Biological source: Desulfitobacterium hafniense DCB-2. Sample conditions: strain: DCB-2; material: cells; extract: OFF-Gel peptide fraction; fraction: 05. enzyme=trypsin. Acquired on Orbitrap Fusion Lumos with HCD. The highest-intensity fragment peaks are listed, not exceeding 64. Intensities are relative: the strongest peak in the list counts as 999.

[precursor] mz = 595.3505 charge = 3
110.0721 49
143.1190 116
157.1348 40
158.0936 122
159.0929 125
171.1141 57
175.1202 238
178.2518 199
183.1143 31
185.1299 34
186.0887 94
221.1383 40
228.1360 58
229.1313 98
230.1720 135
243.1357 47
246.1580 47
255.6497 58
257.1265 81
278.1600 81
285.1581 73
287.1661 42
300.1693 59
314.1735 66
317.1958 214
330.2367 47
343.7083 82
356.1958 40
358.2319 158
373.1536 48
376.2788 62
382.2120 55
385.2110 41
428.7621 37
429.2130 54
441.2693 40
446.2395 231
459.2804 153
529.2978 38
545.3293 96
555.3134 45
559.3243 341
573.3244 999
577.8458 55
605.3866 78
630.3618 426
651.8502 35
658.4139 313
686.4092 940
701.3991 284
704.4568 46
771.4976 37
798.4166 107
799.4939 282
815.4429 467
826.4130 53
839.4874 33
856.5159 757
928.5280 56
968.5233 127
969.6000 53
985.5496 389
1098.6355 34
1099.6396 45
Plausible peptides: {"(+229.16)-QTNLLGLNAAIEAAR": 0.99}
Cleavages seen: 14 of 14
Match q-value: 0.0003
Neutral mass: 1783.030 Da
Identified fragments: {"143.1190": "internal LG-CO", "157.1348": "internal AI-CO", "158.0936": "y1-NH3", "171.1141": "internal LG", "175.1202": "y1", "185.1299": "internal AI", "186.0887": "internal NA", "228.1360": "internal NL", "229.1313": "y2-NH3", "230.1720": "cleaved tag", "243.1357": "internal IE", "246.1580": "y2", "257.1265": "internal NAA", "285.1581": "internal GLN", "300.1693": "y3-NH3", "314.1735": "internal AIE", "317.1958": "y3", "330.2367": "a1", "356.1958": "internal GLNA", "358.2319": "b1", "385.2110": "internal AAIE", "429.2130": "y4-NH3", "441.2693": "b2-H2O", "446.2395": "y4", "459.2804": "b2", "545.3293": "a3", "555.3134": "b3-H2O", "559.3243": "y5", "573.3244": "b3", "630.3618": "y6", "658.4139": "a4", "686.4092": "b4", "701.3991": "y7", "771.4976": "a5", "798.4166": "y8-NH3", "799.4939": "b5", "815.4429": "y8", "839.4874": "b6-NH3", "856.5159": "b6", "928.5280": "y9", "968.5233": "y10-NH3", "969.6000": "b7", "985.5496": "y10", "1098.6355": "y11", "1099.6396": "y11+i"}